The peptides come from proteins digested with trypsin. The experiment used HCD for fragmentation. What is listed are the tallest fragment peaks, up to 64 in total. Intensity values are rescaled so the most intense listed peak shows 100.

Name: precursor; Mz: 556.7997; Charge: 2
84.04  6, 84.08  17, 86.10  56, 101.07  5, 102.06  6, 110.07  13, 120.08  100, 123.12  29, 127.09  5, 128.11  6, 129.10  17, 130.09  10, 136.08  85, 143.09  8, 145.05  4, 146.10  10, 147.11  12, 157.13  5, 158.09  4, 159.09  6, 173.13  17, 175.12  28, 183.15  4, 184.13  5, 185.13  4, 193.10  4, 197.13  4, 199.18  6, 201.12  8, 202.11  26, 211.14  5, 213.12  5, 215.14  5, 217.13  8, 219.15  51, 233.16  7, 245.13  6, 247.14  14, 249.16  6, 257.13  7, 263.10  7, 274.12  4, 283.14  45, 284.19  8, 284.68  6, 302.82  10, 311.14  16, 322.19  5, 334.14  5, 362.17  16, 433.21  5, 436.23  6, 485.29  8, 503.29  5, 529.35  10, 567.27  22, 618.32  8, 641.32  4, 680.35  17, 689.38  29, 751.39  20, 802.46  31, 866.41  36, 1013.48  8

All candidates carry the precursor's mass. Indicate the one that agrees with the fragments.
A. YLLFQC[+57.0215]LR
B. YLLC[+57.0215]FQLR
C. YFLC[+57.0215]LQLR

Candidate C.

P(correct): 99%
Interpreted peaks: 84.04 (Imm-Q-NH3); 86.10 (Imm-L/I); 101.07 (Imm-Q); 120.08 (Imm-F); 136.08 (Imm-Y); 158.09 (y1-NH3); 175.12 (y1); 274.12 (int. LC[+57.0215]); 283.14 (a2); 311.14 (b2); 529.35 (y4); 689.38 (y5); 802.46 (y6)
Looks chimeric with: VFDAIMNFR, charge 2, m/z 556.78; its peaks: 247.14 (b2); 322.19 (y2); 362.17 (b3); 433.21 (b4); 436.23 (y3); 567.27 (y4); 680.35 (y5); 751.39 (y6); 866.41 (y7); 1013.48 (y8)